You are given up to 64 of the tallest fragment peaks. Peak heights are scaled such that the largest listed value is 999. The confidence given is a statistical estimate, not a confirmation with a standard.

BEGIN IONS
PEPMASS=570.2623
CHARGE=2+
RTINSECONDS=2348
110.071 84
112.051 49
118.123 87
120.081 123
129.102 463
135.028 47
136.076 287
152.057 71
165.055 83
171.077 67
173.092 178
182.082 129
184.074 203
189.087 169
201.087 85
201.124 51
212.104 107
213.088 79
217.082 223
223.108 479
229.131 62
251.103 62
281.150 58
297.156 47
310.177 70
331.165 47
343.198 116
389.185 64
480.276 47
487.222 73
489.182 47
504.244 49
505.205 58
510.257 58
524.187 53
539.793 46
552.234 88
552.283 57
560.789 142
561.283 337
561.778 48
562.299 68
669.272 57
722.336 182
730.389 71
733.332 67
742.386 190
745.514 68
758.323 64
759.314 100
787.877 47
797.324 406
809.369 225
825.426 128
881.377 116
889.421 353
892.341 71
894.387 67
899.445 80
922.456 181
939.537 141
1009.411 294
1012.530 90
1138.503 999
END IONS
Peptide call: SYM[+15.9949]DRQPNL (secure)
Mods: oxidation on M3; Elemental formula: C47H74N14O17S; Monoisotopic mass: 1138.5077 Da; Mass error: +2.1 ppm; Bonds covered: 5 of 8; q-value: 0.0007; Protein: Antigen peptide transporter 2 (TAP2, Q03519); Protein's organism: Homo sapiens; Residues whose order the peaks leave open: S1-Y2, D4-R5, N8-L9
Identified fragments:
ion	m/z
y3 +PNL	343.198
y6 +DRQ	742.386
y7 +M[+15.9949]	889.421
b2 +SY	251.103
b5 +M[+15.9949]DR	669.272
b6 +Q	797.324
b7 +P	894.387
y7-CH4SO	825.426
b6-CH4SO	733.332
a2	223.108
imm Y	136.076

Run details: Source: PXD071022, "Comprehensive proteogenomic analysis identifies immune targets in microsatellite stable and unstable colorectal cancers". Source species: Homo sapiens. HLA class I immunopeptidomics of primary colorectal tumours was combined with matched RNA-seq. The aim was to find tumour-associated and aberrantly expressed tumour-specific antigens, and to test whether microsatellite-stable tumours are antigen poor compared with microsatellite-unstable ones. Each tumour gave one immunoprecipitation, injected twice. The sample: material: primary tumor tissue (sigmoid colon); clinical group: colon adenocarcinoma; extract: HLA class I peptides (W6/32 immunoprecipitation). The samples were not digested with a protease. Instrument for these spectra: Orbitrap Ascend.